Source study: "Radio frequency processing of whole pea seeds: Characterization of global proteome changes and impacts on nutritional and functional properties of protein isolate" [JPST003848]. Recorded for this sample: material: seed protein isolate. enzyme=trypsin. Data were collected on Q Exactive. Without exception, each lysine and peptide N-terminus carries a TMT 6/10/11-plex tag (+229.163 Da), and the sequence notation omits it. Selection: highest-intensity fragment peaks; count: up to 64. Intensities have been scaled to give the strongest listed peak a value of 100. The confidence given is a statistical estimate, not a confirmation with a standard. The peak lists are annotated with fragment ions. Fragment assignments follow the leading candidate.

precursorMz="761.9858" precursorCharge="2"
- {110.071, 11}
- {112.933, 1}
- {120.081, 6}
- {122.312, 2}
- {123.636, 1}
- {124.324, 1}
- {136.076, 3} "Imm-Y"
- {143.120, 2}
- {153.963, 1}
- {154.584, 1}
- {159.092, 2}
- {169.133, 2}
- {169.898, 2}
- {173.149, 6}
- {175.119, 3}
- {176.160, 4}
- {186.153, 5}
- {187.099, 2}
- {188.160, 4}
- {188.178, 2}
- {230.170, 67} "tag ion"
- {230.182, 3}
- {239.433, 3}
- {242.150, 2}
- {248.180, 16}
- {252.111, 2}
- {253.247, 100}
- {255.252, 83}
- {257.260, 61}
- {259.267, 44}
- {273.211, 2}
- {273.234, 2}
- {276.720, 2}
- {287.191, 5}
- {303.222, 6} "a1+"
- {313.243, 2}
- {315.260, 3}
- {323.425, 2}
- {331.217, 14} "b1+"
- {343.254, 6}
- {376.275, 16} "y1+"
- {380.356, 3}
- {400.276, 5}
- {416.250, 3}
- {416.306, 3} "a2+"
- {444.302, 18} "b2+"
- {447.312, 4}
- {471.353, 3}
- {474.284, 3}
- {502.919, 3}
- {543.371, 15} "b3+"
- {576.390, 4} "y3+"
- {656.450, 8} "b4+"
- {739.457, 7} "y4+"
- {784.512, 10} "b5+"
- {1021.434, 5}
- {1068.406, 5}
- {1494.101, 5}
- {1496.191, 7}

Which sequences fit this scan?
TLVLQYSIK
Reliability: 0.99
Other candidates: none

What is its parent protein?
Calreticulin (KIW84_075632, A0A9D4VVH6, Pisum sativum), residues 94 to 102.